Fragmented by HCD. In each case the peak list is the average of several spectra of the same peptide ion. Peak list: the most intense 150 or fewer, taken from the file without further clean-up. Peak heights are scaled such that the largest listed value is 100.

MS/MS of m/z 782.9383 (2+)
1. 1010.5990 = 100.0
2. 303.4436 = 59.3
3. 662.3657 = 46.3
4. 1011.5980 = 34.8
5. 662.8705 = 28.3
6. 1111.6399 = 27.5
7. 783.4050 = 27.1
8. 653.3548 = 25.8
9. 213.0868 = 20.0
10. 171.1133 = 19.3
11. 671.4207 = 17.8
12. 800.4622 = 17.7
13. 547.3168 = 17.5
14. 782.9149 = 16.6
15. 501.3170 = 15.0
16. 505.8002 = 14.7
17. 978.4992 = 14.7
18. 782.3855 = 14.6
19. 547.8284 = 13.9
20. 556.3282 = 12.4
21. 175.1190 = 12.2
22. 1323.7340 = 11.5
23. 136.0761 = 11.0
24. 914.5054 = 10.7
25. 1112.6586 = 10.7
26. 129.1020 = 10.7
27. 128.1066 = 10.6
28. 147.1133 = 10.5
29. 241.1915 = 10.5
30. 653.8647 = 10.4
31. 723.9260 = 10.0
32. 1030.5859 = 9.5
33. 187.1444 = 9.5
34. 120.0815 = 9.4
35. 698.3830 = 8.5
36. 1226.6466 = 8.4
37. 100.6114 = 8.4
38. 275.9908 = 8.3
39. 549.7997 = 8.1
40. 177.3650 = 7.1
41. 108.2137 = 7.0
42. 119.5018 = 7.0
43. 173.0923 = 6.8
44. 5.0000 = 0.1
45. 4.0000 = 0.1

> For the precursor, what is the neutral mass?
1563.862 Da = 2 × (m/z − 1.00728).

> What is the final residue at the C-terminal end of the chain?
Arginine, i.e. R.

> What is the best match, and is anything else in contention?
LGAPDTPLEAVIAAAR
Est. probability: 99%

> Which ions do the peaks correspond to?
1010.5990 = y10, 662.3657 = y13++, 1011.5980 = y10 isotope, 662.8705 = y13++ isotope, 1111.6399 = y11, 653.3548 = y13-H2O++, 213.0868 = internal PD, 171.1133 = b2, 671.4207 = y7, 800.4622 = y8, 547.3168 = y11-H2O++, 501.3170 = y5, 505.8002 = y10++, 556.3282 = y11++, 175.1190 = y1, 1323.7340 = y13, 1112.6586 = y11 isotope, 653.8647 = y13-H2O++ isotope

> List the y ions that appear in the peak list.
y1, y5, y7, y8, y10, y11 and y13.